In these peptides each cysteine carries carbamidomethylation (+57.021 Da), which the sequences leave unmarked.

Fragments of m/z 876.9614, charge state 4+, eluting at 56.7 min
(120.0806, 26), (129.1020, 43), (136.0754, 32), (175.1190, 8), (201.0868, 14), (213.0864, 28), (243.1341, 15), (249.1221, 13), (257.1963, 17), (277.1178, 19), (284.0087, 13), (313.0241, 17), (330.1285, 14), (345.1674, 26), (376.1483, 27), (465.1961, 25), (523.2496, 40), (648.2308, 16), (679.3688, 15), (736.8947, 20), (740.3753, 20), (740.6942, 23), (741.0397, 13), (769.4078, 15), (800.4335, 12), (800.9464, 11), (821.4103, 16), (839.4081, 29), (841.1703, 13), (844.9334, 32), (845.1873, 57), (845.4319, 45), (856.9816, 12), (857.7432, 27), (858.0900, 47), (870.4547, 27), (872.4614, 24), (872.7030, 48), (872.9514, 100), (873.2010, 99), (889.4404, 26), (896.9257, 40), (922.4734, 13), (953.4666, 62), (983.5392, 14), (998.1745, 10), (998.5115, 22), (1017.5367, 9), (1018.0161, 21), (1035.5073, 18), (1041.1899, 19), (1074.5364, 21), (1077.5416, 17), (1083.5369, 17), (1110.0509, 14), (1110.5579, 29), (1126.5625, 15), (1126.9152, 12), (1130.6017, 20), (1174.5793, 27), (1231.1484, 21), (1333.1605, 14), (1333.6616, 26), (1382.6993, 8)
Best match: KKQQEVVGFLEANKIDFKELDIAGDEDNRR
Confidence: 90%
Elemental formula: C152H246N44O51
Calculated mass: 3503.8009 Da
Precursor error: +4.5 ppm
Share of listed intensity explained: 59%
Cleavages seen: 14 of 29
Source protein: SH3 domain-binding glutamic acid-rich protein (SH3BGR, P55822)
Position in protein: 81-110
Taxon: Homo sapiens
Measured neutral mass: 3503.816 Da
Fragment ions: [(872.95, "p-NH3⁴⁺ M+1"), (873.20, "p-NH3⁴⁺ M+2"), (953.47, "y16²⁺"), (845.19, "y29⁴⁺ M+1"), (872.70, "p-NH3⁴⁺"), (845.43, "y29⁴⁺ M+2"), (129.10, "b2²⁺"), (523.25, "y9²⁺"), (896.93, "y15²⁺"), (844.93, "y29⁴⁺"), (1110.56, "y19²⁺ M+1"), (839.41, "y14²⁺"), (1174.58, "y20²⁺"), (120.08, "imm F"), (345.17, "y5²⁺"), (1333.66, "y23²⁺ M+1"), (872.46, "p-H2O⁴⁺"), (998.51, "y26³⁺ M+1"), (1074.54, "y18²⁺"), (740.38, "y19³⁺"), (1083.54, "y28³⁺"), (257.20, "b2"), (679.37, "b12²⁺"), (1110.05, "y19²⁺"), (1333.16, "y23²⁺"), (856.98, "b15²⁺"), (800.43, "b14²⁺"), (998.17, "y26³⁺"), (175.12, "y1"), (1382.70, "y24²⁺")]

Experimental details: The sample is from Homo sapiens. The protease used was trypsin. Note that fragmentation was by HCD.